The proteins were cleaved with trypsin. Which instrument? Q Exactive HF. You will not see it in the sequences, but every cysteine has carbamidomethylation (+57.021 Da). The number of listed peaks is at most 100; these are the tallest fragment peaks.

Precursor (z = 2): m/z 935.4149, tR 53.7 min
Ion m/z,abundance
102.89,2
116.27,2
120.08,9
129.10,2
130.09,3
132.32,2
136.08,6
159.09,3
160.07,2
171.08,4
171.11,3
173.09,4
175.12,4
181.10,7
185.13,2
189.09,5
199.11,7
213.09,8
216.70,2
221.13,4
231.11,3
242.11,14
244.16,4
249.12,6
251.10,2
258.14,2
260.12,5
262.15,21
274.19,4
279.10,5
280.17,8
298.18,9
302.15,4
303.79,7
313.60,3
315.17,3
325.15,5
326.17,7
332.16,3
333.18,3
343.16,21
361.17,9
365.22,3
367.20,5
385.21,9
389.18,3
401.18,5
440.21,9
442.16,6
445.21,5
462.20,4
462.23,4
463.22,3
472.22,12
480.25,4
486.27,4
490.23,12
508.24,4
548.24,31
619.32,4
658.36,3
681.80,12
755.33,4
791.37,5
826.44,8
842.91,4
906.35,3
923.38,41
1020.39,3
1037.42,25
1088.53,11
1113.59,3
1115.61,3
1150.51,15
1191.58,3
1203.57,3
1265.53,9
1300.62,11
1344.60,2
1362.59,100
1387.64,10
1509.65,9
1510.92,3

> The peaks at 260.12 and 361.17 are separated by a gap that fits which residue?
Gap of 101.05 observed, consistent with residue mass 101.05 for threonine (T).

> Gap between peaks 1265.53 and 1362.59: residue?
The step is 97.06; proline (P) has residue mass 97.05 and matches it.

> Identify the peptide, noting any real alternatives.
TSATFPDINPYDGNDSR
Match confidence: very high, 99%

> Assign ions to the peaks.
1362.59,y12
923.38,y8
548.24,y5
1037.42,y9
262.15,y2
343.16,b4-H2O
1150.51,y10
242.11,b3-H2O
490.23,b5-H2O
681.80,y12++
361.17,b4
1265.53,y11
440.21,PDIN internal
1509.65,y13
120.08,F immonium
213.09,PD internal
326.17,PDI internal
249.12,TF internal
136.08,Y immonium
189.09,b2
279.10,YD internal
260.12,b3
175.12,y1
480.25,a5
462.20,y8++
221.13,TF-CO internal
171.08,b2-H2O
755.33,y13++
173.09,AT internal
508.24,b5
231.11,TF-H2O internal
333.18,a4
906.35,y8-NH3
251.10,YD-CO internal